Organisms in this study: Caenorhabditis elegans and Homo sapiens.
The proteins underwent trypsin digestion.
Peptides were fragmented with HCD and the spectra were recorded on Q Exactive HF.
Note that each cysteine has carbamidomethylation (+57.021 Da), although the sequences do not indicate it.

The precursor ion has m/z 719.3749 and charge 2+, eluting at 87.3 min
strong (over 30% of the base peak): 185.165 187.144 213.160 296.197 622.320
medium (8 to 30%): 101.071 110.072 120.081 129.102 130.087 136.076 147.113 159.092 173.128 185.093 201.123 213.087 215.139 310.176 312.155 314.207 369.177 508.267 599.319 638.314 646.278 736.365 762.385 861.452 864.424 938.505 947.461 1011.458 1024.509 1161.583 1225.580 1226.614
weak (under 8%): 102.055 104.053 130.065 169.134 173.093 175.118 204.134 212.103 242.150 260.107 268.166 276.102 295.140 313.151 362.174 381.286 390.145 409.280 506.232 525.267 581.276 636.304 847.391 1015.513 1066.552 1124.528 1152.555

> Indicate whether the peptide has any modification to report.
Modified: yes (oxidation on M5).

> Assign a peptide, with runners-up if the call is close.
IVTIM(ox)QNPSQYK, probability 99%

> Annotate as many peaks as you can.
147.113: y(1), 310.176: y(2), 525.267: y(4), 622.320: y(5), 736.365: y(6), 864.424: y(7), 1011.458: y(8), 506.232: y(8)²⁺, 1225.580: y(10), 213.160: b(2), 314.207: b(3), 129.102: y(1)-H2O, 130.087: y(1)-NH3, 847.391: y(7)-NH3, 947.461: y(8)-CH4SO, 1161.583: y(10)-CH4SO, 296.197: b(3)-H2O, 409.280: b(4)-H2O, 185.165: a(2), 173.128: internal VT-CO, 185.093: internal PS, 187.144: internal TI-CO, 201.123: internal VT, 212.103: internal NP, 215.139: internal TI, 276.102: internal M(ox)Q, 295.140: internal PSQ-H2O, 313.151: internal PSQ, 362.174: internal TIM(ox), 390.145: internal M(ox)QN, 101.071: imm. Q, 104.053: imm. M, 136.076: imm. Y

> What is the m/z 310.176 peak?
The peak at m/z 310.176 is assigned to y(2), which represents the last 2 residues (YK), charge 1+.

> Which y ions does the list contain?
y1, y2, y4, y5, y6, y7, y8 and y10.